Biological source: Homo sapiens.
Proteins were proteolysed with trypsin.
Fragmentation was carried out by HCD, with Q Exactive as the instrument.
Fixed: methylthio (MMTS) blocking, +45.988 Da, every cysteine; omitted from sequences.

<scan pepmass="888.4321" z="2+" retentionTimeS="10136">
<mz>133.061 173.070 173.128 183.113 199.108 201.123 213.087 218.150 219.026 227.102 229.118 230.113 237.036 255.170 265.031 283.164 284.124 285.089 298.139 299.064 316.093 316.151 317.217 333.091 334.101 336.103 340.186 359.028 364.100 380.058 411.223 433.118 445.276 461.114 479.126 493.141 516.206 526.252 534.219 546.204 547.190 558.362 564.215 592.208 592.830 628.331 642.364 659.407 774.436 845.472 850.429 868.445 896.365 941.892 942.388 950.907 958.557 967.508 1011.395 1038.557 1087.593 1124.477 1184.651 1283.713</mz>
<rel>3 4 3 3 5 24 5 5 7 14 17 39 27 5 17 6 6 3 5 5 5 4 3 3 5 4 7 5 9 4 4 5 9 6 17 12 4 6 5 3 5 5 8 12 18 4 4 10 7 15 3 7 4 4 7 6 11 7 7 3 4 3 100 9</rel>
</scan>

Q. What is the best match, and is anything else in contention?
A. DLN[+0.9840]CVPEIADTLGAVAK, probability 99%

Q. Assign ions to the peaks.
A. int(PE-28) (199.108) | a2 (201.123) | y2 (218.150) | int(PE) (227.102) | b2 (229.118) | int(N[+0.9840]C-28) (237.036) | int(N[+0.9840]C) (265.031) | a3 (316.151) | y3 (317.217) | int(PEI) (340.186) | int(N[+0.9840]CV) (364.100) | int(PEIA) (411.223) | y5 (445.276) | b4 (493.141) | int(PEIAD) (526.252) | y6 (558.362) | a5 (564.215) | b5 (592.208) | y12^2+ (592.830) | y13^2+ (642.364) | y7 (659.407) | y8 (774.436) | y9 (845.472) | y10 (958.557) | y11 (1087.593) | y12 (1184.651) | y13 (1283.713)

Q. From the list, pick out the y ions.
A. y2, y3, y5, y6, y7, y8, y9, y10, y11, y12 and y13.

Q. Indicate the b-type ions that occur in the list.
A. b2, b4 and b5.

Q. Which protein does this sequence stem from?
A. Protein arginine N-methyltransferase 5 (PRMT5, O14744), residues 19 to 35.

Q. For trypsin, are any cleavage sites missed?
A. No missed sites.